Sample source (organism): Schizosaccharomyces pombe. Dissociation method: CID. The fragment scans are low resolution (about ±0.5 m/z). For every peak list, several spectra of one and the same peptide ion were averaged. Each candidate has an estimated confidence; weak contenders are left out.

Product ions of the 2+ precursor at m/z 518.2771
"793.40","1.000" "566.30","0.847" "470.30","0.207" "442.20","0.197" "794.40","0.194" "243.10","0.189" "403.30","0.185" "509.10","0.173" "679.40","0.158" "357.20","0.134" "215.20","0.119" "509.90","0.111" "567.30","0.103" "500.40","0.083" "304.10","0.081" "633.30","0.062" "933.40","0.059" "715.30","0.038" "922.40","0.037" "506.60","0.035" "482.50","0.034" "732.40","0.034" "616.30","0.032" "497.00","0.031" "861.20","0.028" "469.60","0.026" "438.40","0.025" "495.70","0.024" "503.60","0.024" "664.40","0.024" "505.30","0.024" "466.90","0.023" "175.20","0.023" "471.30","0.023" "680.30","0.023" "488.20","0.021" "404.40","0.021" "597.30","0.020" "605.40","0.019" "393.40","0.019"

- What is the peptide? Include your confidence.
  LENIYVER
Confidence: confident, 99%

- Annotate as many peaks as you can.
  y1 (175.20), y2 (304.10), y3 (403.30), y4 (566.30), y5 (679.40), y6 (793.40), y7 (922.40), b2 (243.10), b3 (357.20), b4 (470.30), b5 (633.30), b6 (732.40), b5-NH3 (616.30), b6-NH3 (715.30), a2 (215.20), a4 (442.20), a5 (605.40), parent-H2O++ (509.10), y3 isotope (404.40), b4 isotope (471.30), y4 isotope (567.30), y5 isotope (680.30), y6 isotope (794.40)

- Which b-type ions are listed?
  b2, b3, b4, b5 and b6.